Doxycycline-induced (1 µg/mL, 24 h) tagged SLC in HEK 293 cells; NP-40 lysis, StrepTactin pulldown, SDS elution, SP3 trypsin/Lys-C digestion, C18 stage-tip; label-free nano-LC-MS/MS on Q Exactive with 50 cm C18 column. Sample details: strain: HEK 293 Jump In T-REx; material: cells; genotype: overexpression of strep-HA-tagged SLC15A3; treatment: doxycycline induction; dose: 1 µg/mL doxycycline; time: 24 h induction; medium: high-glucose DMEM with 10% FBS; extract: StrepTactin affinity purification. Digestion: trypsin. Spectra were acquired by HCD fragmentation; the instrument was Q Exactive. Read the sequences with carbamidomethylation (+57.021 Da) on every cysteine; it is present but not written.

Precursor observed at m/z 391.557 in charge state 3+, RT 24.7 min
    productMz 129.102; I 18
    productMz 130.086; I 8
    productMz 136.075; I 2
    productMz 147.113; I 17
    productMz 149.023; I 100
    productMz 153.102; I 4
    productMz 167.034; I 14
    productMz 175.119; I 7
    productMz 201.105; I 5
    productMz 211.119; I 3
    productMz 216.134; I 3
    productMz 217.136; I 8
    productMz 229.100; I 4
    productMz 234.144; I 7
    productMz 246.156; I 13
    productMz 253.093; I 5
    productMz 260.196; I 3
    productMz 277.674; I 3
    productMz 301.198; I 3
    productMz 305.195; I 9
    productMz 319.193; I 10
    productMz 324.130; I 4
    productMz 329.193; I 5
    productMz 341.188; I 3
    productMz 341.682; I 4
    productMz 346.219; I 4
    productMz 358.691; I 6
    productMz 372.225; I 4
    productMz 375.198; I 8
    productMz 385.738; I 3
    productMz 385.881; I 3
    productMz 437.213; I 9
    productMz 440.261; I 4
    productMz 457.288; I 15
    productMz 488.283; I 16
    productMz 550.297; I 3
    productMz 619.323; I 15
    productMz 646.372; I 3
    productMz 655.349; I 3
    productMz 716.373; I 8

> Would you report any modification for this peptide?
Modifications to report: none.

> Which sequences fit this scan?
RATKPMIEAR [0.99]

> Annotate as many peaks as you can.
175.119 = y1 | 211.119 = b2-NH3 | 246.156 = y2 | 277.674 = b5^2 | 301.198 = a3 | 329.193 = b3 | 358.691 = y6^2 | 375.198 = y3 | 385.881 = precursor-NH3^3 | 440.261 = b4-NH3 | 457.288 = b4 | 488.283 = y4 | 619.323 = y5 | 716.373 = y6